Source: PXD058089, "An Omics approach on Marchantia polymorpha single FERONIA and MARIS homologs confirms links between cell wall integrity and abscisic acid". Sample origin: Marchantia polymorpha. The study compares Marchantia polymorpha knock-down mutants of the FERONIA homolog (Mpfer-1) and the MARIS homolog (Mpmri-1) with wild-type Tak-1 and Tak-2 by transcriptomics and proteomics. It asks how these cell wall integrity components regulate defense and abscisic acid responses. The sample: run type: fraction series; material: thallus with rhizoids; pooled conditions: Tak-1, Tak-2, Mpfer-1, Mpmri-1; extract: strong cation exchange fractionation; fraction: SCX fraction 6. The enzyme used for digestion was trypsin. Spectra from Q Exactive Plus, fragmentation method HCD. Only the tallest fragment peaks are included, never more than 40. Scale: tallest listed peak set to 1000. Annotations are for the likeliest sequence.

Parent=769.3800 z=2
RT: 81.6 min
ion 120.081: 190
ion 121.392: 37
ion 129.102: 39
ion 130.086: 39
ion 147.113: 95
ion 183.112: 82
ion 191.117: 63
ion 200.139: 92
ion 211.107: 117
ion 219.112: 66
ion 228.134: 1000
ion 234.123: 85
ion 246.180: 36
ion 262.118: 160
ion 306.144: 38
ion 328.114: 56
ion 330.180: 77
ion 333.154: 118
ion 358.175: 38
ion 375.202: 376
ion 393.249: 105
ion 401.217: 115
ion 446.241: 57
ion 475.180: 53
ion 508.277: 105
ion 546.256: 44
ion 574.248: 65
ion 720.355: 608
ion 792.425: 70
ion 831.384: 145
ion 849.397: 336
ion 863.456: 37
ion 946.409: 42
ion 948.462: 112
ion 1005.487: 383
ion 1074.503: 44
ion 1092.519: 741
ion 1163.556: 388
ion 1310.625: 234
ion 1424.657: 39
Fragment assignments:
147.113 y(1) +K
246.180 y(2) +V
393.249 y(3) +F
508.277 y(4) +D
720.355 y(6) +PD
849.397 y(7) +E
948.462 y(8) +V
1005.487 y(9) +G
1092.519 y(10) +S
1163.556 y(11) +A
1310.625 y(12) +F
1424.657 y(13) +N
228.134 b(2) +IN
375.202 b(3) +F
446.241 b(4) +A
129.102 y(1)-H2O
130.086 y(1)-NH3
831.384 y(7)-H2O
1074.503 y(10)-H2O
211.107 b(2)-NH3
358.175 b(3)-NH3
200.139 a(2)
191.117 int FA-CO
219.112 int FA
234.123 int NF-CO
262.118 int NF
306.144 int FAS
328.114 int PDD
333.154 int NFA
475.180 int PDDF
574.248 int PDDFV
120.081 imm. F
Sequences that fit:
1. INFASGVEPDDFVK [99%]
Formula: C70H104N16O23 | Precursor mass error: -0.4 ppm | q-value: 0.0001 | Protein match: Lysine--tRNA ligase (AXG93_1862s1350, A0A176W7Y4)